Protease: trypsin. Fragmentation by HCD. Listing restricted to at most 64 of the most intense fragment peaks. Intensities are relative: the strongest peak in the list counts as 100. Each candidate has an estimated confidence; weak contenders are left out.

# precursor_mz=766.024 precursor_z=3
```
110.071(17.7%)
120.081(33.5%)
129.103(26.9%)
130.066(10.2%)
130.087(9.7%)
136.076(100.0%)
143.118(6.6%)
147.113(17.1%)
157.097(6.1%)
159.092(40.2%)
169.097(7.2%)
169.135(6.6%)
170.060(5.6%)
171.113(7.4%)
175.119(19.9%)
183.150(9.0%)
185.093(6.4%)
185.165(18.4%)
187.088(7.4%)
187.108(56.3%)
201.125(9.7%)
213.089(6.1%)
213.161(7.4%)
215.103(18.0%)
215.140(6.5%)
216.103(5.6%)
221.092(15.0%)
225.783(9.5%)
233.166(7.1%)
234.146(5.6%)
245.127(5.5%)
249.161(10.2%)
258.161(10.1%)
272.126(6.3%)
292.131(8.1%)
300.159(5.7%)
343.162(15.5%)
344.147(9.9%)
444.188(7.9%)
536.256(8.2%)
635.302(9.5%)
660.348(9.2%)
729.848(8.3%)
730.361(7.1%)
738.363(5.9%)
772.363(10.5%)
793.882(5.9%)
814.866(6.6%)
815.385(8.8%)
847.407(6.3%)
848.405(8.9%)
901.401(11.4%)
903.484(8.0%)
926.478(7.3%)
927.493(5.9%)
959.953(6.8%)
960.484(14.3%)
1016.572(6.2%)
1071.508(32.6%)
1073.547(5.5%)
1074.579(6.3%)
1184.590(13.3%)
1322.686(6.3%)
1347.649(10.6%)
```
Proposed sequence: DVYGAWEQYLGLEHADNTSK
Confidence: 99%
Modified residues: none
Formula: C102H146N26O35
Matched intensity: 57%
Bonds covered: 11 of 19
Residues the ladder does not order: D1-V2, G4-E7, G11-L12, A15-T18
Labelled peaks: imm. H at 110.07; y1-H2O at 129.10; y1-NH3 at 130.09; imm. Y at 136.08; int LG-CO at 143.12; y1 at 147.11; y3-H2O^2 at 159.09; int LG at 171.11; a2 at 187.11; b2 at 215.10; int YG at 221.09; y2 at 234.15; int QY at 292.13; int WEQ at 444.19; y10^2 at 536.26; y6 at 635.30; y13-NH3^2 at 729.85; y13^2 at 738.36; y7 at 772.36; y14-H2O^2 at 793.88; y8 at 901.40; y17^2 at 959.95; y10 at 1071.51; y11 at 1184.59; y12 at 1347.65